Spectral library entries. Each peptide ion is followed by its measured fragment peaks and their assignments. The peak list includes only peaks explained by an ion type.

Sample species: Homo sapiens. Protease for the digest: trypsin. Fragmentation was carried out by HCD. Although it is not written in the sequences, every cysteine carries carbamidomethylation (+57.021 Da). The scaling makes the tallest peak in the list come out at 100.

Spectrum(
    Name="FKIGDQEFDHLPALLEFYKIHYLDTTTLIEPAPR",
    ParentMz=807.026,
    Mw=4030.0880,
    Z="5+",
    mz=[102.056, 110.072, 120.081, 136.076, 141.102, 143.118, 169.097, 171.113, 175.120, 187.144, 199.181, 215.139, 220.635, 227.176, 243.134, 251.150, 255.145, 272.172, 276.172, 282.181, 343.208, 389.255, 395.264, 423.235, 440.262, 524.308, 551.296, 561.307, 569.304, 609.283, 665.824, 682.389, 749.869, 750.372, 795.476, 862.957, 896.523, 927.476, 978.506, 997.558, 1080.507, 1217.565, 1330.644],
    relInt=[6, 15, 27, 20, 7, 6, 11, 3, 9, 5, 6, 9, 8, 3, 7, 3, 15, 11, 16, 9, 5, 7, 3, 4, 100, 3, 8, 3, 30, 9, 7, 37, 6, 6, 10, 5, 9, 8, 3, 3, 5, 3, 9],
    ion=["E immonium", "H immonium", "F immonium", "Y immonium", "internal-PA-CO", "internal-IG-CO", "internal-PA", "internal-IG", "y1", "internal-TL-CO", "internal-LL-CO", "internal-TL", "y4(2+)", "internal-LL", "internal-LE", "internal-HL", "y2-NH3", "y2", "b2", "internal-LPA", "y3", "b3", "internal-LPAL", "y4-NH3", "y4", "internal-PALLE", "y5-H2O", "b5", "y5", "b10(2+)", "b11(2+)", "y6", "b13(2+)", "b13(2+) iso1", "y7", "b15(2+)", "y8", "b16(2+)", "b24(3+)", "y9", "b9", "b10", "b11"]
)
Confidence: 98%

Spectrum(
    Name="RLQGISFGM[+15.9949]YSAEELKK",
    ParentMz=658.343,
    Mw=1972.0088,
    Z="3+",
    mz=[136.076, 147.113, 275.207, 330.130, 386.201, 388.292, 398.250, 417.161, 430.242, 455.273, 484.259, 517.332, 540.358, 557.777, 568.359, 627.395, 637.011, 646.376, 655.388, 703.336, 717.407, 802.454, 804.447, 859.478, 942.513, 967.508, 1006.515, 1107.568, 1171.563],
    relInt=[48, 21, 14, 8, 11, 14, 13, 9, 18, 27, 18, 12, 19, 11, 51, 10, 59, 20, 67, 9, 46, 31, 81, 100, 12, 66, 41, 14, 14],
    ion=["Y immonium", "y1", "y2", "internal-AEE", "internal-QGIS", "y3", "b3", "internal-SAEE", "b8(2+)", "b4", "y8(2+)", "y4", "a5", "y9(2+)", "b5", "a6", "prec-CH4SO(3+)", "y5", "b6", "y12(2+)", "y6", "b7", "y7", "b8", "b9-CH4SO", "y8", "b9", "y10-CH4SO", "y10"]
)
Confidence: 99%